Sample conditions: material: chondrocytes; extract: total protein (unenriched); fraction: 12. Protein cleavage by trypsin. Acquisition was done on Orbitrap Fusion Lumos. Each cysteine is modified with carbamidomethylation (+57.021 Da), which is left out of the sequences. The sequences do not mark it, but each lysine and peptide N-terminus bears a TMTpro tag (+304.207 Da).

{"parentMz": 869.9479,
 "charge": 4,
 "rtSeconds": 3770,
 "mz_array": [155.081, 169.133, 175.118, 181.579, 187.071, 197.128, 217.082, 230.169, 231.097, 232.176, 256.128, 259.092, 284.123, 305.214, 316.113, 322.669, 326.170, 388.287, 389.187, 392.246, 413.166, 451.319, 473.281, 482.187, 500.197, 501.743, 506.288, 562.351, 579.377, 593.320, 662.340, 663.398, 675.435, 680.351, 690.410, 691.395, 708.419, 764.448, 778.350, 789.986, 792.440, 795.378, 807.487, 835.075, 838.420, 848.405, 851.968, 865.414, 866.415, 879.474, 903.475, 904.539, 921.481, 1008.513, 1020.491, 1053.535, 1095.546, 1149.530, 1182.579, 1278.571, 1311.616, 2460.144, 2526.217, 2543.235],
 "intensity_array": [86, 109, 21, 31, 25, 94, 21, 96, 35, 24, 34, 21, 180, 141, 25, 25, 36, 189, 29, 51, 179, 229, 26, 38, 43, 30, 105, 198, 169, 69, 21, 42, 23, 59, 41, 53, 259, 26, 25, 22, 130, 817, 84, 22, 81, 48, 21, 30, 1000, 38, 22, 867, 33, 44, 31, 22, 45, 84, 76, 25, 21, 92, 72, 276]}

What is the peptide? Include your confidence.
SNSSDAPGEESSSETEKEIPVEQK
Match probability: 99%

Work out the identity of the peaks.
PG internal = 155.081, PV-CO internal = 169.133, DA internal = 187.071, PV internal = 197.128, ES internal = 217.082, ET internal = 231.097, EE internal = 259.092, DAP internal = 284.123, whole tag = 305.214, GEE internal = 316.113, PVE internal = 326.170, b1 = 392.246, PGEE internal = 413.166, y1 = 451.319, PGEES internal = 500.197, b2 = 506.288, y2-NH3 = 562.351, y2 = 579.377, b3 = 593.320, b4-H2O = 662.340, TEK internal = 663.398, KEI internal = 675.435, b4 = 680.351, y3-H2O = 690.410, y3-NH3 = 691.395, y3 = 708.419, b5-NH3 = 778.350, y8^2+ = 789.986, ETEK internal = 792.440, b5 = 795.378, y4 = 807.487, a6 = 838.420, b6-H2O = 848.405, b6 = 866.415, y5 = 904.539, b8 = 1020.491, b9 = 1149.530, b10 = 1278.571, b18 = 2460.144

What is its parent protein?
Nucleolar RNA helicase 2 (Ddx21, Q9JIK5), residues 233 to 256.

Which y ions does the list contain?
y1, y2, y3, y4, y5 and y8.